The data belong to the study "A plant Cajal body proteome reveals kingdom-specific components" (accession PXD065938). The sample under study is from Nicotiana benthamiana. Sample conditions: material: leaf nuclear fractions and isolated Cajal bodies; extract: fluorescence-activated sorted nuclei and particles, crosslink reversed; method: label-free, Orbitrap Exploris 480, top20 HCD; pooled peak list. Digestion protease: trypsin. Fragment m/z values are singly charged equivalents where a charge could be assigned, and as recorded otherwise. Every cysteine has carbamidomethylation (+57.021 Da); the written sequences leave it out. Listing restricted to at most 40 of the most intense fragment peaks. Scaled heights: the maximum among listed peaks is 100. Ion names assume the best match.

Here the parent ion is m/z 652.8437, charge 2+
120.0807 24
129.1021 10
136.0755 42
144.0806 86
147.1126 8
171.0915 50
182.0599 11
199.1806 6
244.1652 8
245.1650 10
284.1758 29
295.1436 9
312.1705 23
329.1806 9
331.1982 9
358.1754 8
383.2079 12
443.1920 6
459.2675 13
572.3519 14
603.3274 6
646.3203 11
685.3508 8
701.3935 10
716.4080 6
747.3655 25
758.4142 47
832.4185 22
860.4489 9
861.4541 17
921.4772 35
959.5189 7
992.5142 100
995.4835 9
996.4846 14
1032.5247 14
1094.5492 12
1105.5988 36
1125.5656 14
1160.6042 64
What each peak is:
603.3274  y(6)
716.4080  y(7)
1032.5247  y(10)
312.1705  b(3)-H2O
245.1650  a(2)
120.0807  immonium F
Top candidate: [Delta:H(2)C(2)]-VFGCVIGVQSGR 40%
Neutral mass: 1303.673 Da